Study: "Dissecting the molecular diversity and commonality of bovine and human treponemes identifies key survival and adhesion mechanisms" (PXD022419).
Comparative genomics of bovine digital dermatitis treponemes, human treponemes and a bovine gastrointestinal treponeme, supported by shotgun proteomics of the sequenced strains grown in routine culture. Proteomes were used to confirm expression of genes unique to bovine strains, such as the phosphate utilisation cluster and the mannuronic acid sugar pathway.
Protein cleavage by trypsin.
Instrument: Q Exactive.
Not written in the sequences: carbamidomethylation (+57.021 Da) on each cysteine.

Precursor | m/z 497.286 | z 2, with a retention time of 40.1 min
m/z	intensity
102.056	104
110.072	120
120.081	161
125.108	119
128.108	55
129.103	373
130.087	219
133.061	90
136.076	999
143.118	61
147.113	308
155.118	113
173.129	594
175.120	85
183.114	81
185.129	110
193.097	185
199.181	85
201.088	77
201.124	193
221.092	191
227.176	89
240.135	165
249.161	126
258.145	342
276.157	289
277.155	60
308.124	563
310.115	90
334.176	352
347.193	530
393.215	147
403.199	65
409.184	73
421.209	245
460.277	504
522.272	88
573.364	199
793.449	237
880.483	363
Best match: LSGYILAEK
Match probability: 0.99
Matched intensity: 88% | Residues whose order the peaks leave open: none
Explained peaks: {"y1": 147.113, "y2": 276.157, "y3": 347.193, "y4": 460.277, "y5": 573.364, "y7": 793.449, "y8": 880.483, "b2": 201.124, "b3": 258.145, "b4": 421.209, "y1-H2O": 129.103, "y1-NH3": 130.087, "b2-H2O": 183.114, "b3-H2O": 240.135, "b4-H2O": 403.199, "a2": 173.129, "a4": 393.215, "internal-LA": 185.129, "internal-GY-CO": 193.097, "internal-IL-CO": 199.181, "internal-AE": 201.088, "internal-GY": 221.092, "internal-IL": 227.176, "internal-YI-CO": 249.161, "internal-YI": 277.155, "internal-SGY": 308.124, "internal-GYI": 334.176, "imm(E)": 102.056, "imm(Y)": 136.076}